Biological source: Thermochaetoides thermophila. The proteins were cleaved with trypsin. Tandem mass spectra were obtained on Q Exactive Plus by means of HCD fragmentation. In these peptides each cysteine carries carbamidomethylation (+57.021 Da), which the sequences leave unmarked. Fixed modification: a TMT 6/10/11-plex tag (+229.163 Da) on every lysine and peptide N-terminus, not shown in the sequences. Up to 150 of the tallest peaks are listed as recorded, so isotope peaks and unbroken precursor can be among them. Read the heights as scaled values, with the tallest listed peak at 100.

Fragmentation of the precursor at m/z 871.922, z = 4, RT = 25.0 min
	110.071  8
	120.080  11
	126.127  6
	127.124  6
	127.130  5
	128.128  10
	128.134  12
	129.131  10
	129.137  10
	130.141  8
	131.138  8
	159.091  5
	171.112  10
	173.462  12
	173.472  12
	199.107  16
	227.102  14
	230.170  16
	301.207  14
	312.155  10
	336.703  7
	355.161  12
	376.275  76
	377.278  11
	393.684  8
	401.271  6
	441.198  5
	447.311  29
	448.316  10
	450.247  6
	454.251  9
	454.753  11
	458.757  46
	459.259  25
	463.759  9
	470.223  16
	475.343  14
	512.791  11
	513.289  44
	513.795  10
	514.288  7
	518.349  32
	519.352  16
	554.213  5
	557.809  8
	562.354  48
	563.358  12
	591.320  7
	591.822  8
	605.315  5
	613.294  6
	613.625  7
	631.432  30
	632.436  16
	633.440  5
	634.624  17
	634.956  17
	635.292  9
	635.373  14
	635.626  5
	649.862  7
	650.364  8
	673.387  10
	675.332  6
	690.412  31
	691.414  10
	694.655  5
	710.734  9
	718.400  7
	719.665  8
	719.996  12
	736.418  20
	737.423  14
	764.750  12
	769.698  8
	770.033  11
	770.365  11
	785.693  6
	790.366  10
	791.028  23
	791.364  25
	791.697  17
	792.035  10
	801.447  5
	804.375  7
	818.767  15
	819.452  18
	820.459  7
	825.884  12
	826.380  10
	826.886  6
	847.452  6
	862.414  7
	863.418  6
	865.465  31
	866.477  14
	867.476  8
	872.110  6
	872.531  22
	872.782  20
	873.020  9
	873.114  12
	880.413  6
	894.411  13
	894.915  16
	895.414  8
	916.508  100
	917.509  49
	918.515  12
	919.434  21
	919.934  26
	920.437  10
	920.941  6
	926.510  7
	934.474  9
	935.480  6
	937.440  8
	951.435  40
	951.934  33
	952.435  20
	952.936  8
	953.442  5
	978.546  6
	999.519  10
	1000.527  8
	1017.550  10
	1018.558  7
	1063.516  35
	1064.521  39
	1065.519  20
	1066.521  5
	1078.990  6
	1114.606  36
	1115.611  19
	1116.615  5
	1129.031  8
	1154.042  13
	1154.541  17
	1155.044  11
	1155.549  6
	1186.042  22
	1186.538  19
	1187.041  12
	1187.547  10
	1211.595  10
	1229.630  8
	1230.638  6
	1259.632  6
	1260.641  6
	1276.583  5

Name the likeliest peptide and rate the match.
APN[Deamidated]GSM[Oxidation]FLFHACAHNPTGVDPTPEQWK [firm]

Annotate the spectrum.
110.07: H immonium, 120.08: F immonium, 126.13: reporter ion, 127.12: reporter ion, 127.13: reporter ion, 128.13: reporter ion, 128.13: reporter ion, 129.13: reporter ion, 129.14: reporter ion, 130.14: reporter ion, 131.14: reporter ion, 159.09: W immonium, 171.11: internal PT-CO, 199.11: internal PT, 227.10: internal PE, 230.17: cleaved tag, 301.21: b1, 312.16: internal VDP, 355.16: internal PEQ, 376.28: y1, 377.28: y1 13C, 450.25: y5-NH3++, 458.76: y5++, 459.26: y5++ 13C, 470.22: internal PTGVD, 513.29: b3, 514.29: b3 13C, 557.81: y7++, 562.35: y2, 563.36: y2 13C, 634.62: b15+++, 634.96: b15+++ 13C, 635.29: b15+++ 13C2, 635.63: b15+++ 13C3, 673.39: y3-NH3, 690.41: y3, 691.41: y3 13C, 719.67: b18+++, 720.00: b18+++ 13C, 790.37: b12++, 791.03: b20+++, 791.36: b20+++ 13C, 791.70: b20+++ 13C2, 792.04: b20+++ 13C3, 801.45: y4-H2O, 804.38: b6, 819.45: y4, 820.46: y4 13C, 825.88: b13++, 826.38: b13++ 13C, 826.89: b13++ 13C2, 894.41: b14++, 894.92: b14++ 13C, 895.41: b14++ 13C2, 916.51: y5, 917.51: y5 13C, 918.52: y5 13C2, 951.44: b7, 952.44: b7 13C, 953.44: b7 13C2, 1000.53: b8-CH4SO, 1017.55: y6, 1018.56: y6 13C, 1064.52: b8, 1065.52: b8 13C, 1066.52: b8 13C2, 1078.99: b18++, 1114.61: y7, 1115.61: y7 13C, 1116.62: y7 13C2, 1129.03: y18-NH3++, 1186.04: b20++, 1186.54: b20++ 13C, 1187.04: b20++ 13C2, 1187.55: b20++ 13C3, 1211.60: b9, 1229.63: y8, 1230.64: y8 13C, 1276.58: b22-NH3++

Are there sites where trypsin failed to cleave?
No site was missed.

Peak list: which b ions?
b1, b3, b6, b7, b8, b9, b12, b13, b14, b15, b18 and b20.

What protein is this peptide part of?
Aspartate aminotransferase (CTHT_0000600, G0RYU4, Chaetomium thermophilum), residues 192 to 218.